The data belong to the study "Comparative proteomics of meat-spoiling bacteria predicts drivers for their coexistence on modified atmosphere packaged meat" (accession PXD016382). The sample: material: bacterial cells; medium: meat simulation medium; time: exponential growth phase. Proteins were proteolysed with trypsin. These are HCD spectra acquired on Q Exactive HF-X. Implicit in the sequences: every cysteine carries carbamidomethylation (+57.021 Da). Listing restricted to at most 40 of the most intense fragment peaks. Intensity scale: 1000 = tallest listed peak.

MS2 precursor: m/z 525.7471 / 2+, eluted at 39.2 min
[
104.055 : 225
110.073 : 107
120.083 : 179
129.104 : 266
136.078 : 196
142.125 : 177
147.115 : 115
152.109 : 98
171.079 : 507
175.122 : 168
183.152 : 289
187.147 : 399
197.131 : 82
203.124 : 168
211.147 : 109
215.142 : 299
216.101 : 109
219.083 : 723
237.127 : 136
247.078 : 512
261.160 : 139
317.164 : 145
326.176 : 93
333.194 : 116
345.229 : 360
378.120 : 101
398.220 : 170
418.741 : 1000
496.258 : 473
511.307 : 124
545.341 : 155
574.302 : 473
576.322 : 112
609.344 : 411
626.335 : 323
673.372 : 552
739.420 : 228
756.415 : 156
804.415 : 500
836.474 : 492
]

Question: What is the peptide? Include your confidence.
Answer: DMMVNDGIR
Reliability: 99%

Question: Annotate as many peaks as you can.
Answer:
- imm. M, 104.06
- y1, 175.12
- a2, 219.08
- b2, 247.08
- y3, 345.23
- b3, 378.12
- y5, 574.30
- y6, 673.37
- y7, 804.42